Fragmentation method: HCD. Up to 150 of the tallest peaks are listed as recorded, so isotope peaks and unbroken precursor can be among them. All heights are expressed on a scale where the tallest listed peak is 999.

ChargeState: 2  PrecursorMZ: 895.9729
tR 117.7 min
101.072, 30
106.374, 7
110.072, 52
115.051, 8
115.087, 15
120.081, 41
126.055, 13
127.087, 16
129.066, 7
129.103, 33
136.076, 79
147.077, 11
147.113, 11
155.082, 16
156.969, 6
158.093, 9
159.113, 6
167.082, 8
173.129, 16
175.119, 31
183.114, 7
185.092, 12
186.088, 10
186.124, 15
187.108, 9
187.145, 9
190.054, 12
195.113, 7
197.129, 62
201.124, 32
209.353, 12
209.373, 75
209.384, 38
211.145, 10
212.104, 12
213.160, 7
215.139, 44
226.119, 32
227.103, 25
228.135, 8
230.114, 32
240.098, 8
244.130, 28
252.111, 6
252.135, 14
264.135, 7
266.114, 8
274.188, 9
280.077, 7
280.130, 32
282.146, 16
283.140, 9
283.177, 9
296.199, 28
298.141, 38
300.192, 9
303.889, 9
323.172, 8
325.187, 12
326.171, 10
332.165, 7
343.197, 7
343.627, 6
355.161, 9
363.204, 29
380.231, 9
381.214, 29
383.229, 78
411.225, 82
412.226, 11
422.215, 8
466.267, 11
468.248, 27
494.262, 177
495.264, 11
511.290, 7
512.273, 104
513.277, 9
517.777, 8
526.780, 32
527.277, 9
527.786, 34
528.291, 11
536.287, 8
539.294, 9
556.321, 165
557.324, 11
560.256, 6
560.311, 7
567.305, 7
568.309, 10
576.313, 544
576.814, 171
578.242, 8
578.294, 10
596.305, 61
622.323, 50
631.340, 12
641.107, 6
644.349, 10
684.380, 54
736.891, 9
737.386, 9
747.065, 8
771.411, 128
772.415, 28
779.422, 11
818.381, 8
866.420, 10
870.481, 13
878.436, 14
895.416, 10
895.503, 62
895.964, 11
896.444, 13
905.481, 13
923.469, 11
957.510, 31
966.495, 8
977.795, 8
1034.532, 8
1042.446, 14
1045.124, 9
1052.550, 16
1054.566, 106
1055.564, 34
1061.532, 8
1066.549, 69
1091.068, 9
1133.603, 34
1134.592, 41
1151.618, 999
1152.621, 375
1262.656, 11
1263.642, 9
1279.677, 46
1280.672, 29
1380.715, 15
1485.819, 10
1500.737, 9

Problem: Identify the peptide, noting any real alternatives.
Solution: [Gln->pyro-Glu]-QSVLTQPPSVSGAPGQRV (0.99)

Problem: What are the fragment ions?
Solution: 274.188 [y2] | 556.321 [y5] | 684.380 [y7] | 771.411 [y8] | 870.481 [y9] | 957.510 [y10] | 1054.566 [y11] | 527.786 [y11++] | 1151.618 [y12] | 576.313 [y12++] | 1279.677 [y13] | 1380.715 [y14] | 298.141 [b3] | 411.225 [b4] | 512.273 [b5] | 737.386 [b7] | 539.294 [y5-NH3] | 1133.603 [y12-H2O] | 1134.592 [y12-NH3] | 567.305 [y12-H2O++] | 1262.656 [y13-NH3] | 631.340 [y13-H2O++] | 280.130 [b3-H2O] | 494.262 [b5-H2O] | 622.323 [b6-H2O] | 1500.737 [b16-NH3] | 383.229 [a4] | 127.087 [PG-CO internal] | 129.066 [GA internal] | 155.082 [PG internal] | 158.093 [GQ-CO internal] | 159.113 [SV-CO internal] | 167.082 [PS-H2O internal] | 185.092 [PS internal] | 186.088 [GQ internal] | 187.108 [SV internal] | 187.145 [LT-CO internal] | 195.113 [PP internal] | 197.129 [LT-H2O internal] | 212.104 [TQ-H2O internal] | 213.160 [VL internal] | 215.139 [LT internal] | 226.119 [QP internal] | 230.114 [TQ internal] | 244.130 [VSG internal] | 264.135 [PPS-H2O internal] | 282.146 [PPS internal] | 283.140 [PGQ internal] | 300.192 [SVL internal] | 323.172 [QPP internal] | 325.187 [LTQ-H2O internal] | 343.197 [LTQ internal] | 381.214 [PPSV internal] | 468.248 [PPSVS internal] | 101.072 [imm. Q] | 412.226 [b4 13C] | 495.264 [b5-H2O 13C] | 513.277 [b5 13C] | 528.291 [y11++ 13C] | 557.324 [y5 13C] | 576.814 [y12++ 13C] | 772.415 [y8 13C] | 1055.564 [y11 13C] | 1152.621 [y12 13C] | 1280.672 [y13 13C]

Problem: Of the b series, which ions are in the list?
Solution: b3, b4, b5 and b7.